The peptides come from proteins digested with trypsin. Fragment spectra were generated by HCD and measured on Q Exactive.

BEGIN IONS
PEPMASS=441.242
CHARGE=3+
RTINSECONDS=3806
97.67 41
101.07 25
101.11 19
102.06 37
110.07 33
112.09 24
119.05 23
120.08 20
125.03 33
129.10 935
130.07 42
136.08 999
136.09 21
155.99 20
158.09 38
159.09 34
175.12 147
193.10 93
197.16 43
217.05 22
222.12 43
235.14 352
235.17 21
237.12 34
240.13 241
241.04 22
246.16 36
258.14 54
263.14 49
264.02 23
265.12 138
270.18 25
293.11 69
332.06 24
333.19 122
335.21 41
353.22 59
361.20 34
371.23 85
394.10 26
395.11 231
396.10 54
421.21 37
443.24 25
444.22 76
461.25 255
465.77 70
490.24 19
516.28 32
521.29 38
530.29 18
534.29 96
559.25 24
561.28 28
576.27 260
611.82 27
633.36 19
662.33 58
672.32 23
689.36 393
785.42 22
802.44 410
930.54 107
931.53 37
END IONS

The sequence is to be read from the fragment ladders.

The precursor has m/z 441.242 and charge 3+, which gives a neutral mass of 1320.704 Da.

y ladder from the C-terminus, baseline water + proton = 19.018:
y1 175.12: +156.10 = R
y2 246.16: +71.04 = A
y3 333.19: +87.03 = S
y4 461.25: +128.06 = Q
y5 576.27: +115.02 = D
y6 689.36: +113.09 = L/I
y7 802.44: +113.08 = L/I
y8 930.54: +128.10 = K
From: last y ion; to: whole peptide (MH+); difference: 391.17 = an unassigned stretch

b fragments, read from the N-terminus, starting with one proton (1.007):
b2 263.14: +262.13 = tentatively V + Y, order unknown
b ion 633.36: +370.22 = an unassigned stretch

Between the cleavages of b 263.14 and y 930.54, by the precursor mass: 129.04 = E

These singly charged ions give only part of the sequence: <262.13>EKLLDQSAR. L stands for leucine or isoleucine, which have the same mass.

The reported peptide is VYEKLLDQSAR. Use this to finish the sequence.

Gap 262.13 -> VY (262.132)
Total: 1320.704 Da calculated, 1320.704 Da from the precursor.

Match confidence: high
Fragment matches: Q immonium = 101.07 | K immonium = 101.11 | E immonium = 102.06 | R-NH3 immonium = 112.09 | Y immonium = 136.08 | y1-NH3 = 158.09 | y1 = 175.12 | y4-H2O²⁺ = 222.12 | a2 = 235.14 | internal EK-H2O = 240.13 | y2 = 246.16 | internal EK = 258.14 | b2 = 263.14 | internal YE-CO = 265.12 | internal YE = 293.11 | y3 = 333.19 | internal EKL-H2O = 353.22 | internal EKL = 371.23 | internal YEK = 421.21 | y4-H2O = 443.24 | y4-NH3 = 444.22 | y4 = 461.25 | y8²⁺ = 465.77 | y9-H2O²⁺ = 521.29 | y9²⁺ = 530.29 | internal YEKL = 534.29 | y5-NH3 = 559.25 | y5 = 576.27 | y10²⁺ = 611.82 | b5 = 633.36 | y6-NH3 = 672.32 | y6 = 689.36 | y7-NH3 = 785.42 | y7 = 802.44 | y8 = 930.54